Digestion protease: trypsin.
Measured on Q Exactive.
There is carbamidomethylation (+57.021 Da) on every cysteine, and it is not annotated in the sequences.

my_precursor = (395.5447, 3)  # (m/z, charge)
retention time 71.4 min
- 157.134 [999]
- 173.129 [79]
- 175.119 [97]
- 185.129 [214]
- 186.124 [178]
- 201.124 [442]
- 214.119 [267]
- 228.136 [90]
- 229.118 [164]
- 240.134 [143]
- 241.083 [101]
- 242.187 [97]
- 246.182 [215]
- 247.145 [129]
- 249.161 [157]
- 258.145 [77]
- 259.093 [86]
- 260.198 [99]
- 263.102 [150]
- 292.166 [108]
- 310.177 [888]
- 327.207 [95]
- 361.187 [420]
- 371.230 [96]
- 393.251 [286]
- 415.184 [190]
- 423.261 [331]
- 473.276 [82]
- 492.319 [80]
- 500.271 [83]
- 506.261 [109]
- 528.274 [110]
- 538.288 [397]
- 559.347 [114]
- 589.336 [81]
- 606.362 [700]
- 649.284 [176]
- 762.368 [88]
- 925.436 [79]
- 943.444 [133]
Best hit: IKEEFDLYK (0.99)
PTMs: none
Matched intensity: 27%
Peak labels: y2 310.177, y4 538.288, y3 423.261, y7 943.444, y2-H2O 292.166, b2 242.187, b3 371.230, b6 762.368, b4 500.271, y7-H2O 925.436